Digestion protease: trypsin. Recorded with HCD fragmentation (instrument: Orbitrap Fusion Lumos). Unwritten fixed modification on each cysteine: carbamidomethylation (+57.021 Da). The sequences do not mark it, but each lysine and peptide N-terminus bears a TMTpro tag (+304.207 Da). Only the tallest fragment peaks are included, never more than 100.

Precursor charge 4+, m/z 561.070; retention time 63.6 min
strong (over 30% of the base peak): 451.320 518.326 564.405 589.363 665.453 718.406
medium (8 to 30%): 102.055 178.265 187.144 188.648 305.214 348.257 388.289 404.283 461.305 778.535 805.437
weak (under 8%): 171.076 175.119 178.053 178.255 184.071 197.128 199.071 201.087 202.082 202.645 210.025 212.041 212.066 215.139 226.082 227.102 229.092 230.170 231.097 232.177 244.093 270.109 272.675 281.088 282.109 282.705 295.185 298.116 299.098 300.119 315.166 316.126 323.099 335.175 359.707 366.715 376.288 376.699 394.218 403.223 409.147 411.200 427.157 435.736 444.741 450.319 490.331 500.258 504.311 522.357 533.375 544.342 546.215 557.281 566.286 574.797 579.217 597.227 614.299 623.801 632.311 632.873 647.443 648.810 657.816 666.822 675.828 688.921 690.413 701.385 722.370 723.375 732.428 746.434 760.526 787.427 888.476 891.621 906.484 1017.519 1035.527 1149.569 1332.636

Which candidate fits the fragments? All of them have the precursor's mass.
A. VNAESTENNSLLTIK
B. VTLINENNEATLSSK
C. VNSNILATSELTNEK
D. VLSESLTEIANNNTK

A
Number of matched b and y ions: 14 for A, 2 for B, 3 for C and 2 for D.

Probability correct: 99%
Matched peaks:
102.055  Imm-E
184.071  internal NS-H2O
187.144  internal LT-CO
197.128  internal LT-H2O
201.087  internal AE
202.082  internal NS
215.139  internal LT
226.082  internal EN-H2O
229.092  internal NN
231.097  internal TE
244.093  internal EN
282.705  y(2) 2+
298.116  internal NNS-H2O
305.214  whole tag
315.166  internal NSL
316.126  internal NNS
376.288  a(1)
404.283  b(1)
451.320  y(1)
490.331  a(2)
518.326  b(2)
564.405  y(2)
589.363  b(3)
647.443  y(3)-H2O
665.453  y(3)
690.413  a(4)
701.385  b(4)-NH3
718.406  b(4)
760.526  y(4)-H2O
778.535  y(4)
787.427  b(5)-H2O
805.437  b(5)
888.476  b(6)-H2O
891.621  y(5)
906.484  b(6)
1017.519  b(7)-H2O
1035.527  b(7)
1149.569  b(8)
1332.636  b(10)-H2O